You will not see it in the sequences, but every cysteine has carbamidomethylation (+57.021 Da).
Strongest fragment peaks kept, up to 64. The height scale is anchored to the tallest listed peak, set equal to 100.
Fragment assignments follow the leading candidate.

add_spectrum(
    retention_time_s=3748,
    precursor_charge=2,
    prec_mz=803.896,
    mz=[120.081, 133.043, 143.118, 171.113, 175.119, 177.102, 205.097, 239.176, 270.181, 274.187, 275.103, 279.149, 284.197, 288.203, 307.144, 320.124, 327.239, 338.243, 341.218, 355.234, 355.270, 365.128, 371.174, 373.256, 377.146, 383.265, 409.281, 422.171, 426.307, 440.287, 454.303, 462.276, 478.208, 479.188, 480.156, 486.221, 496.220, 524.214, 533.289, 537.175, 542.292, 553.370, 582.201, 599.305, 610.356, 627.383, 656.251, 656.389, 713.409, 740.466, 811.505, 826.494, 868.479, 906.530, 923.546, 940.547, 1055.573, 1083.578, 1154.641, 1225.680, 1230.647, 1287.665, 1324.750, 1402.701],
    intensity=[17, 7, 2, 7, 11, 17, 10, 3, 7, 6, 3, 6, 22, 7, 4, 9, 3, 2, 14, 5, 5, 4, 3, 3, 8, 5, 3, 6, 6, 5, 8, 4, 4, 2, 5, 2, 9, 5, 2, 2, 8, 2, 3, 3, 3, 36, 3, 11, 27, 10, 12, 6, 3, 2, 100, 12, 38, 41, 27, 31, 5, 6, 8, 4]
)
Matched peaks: {"923.546": "y8", "1083.578": "y9", "713.409": "y6", "120.081": "immonium F", "177.102": "a2", "656.389": "y5", "175.119": "y1", "205.097": "b2", "496.220": "a5", "320.124": "b3", "377.146": "b4", "542.292": "y9 2+", "133.043": "immonium C(cam)", "826.494": "y7", "1287.665": "y11", "274.187": "y2", "524.214": "b5", "480.156": "int DGFC", "1230.647": "y10", "365.128": "int GFC", "1402.701": "y12", "462.276": "y8 2+", "373.256": "y3", "371.174": "int CPL"}
Proposed peptide: GFDGFCPLGPWVVR
Confidence in the match: near certain
Modified residues: only the fixed ones | Formula: C76H107N19O18S | Bond coverage: 11 of 13 | Protein match: 5-oxo-1,2,5-tricarboxilic-3-penten acid decarboxilase/isomer (hpcE, P73637) | Residues: 160-173 | Order not shown by the fragments: G1-F2, P10-W11
Probably mixed in: LGIVAVDEAIPLELR (2+), giving b2 171.113, b3 284.197, y2 288.203, b4 383.265, b5 454.303, b6 553.370, y5 627.383, y6 740.466, y7 811.505, b9 868.479, y8 940.547, y9 1055.573, y10 1154.641, y11 1225.680, y12 1324.750

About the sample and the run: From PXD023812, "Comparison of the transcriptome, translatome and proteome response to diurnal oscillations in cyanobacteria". Material from Synechocystis sp. PCC 6803 substr. GT-I was analysed. Recorded for this sample: strain: PCC 6803 substrain GT-I; material: cells; medium: BG-11; setting: turbidostat photobioreactor, artificial day-night light regime, 7% CO2. The proteins underwent trypsin digestion. MS2 spectra: HCD, acquired on Q Exactive HF.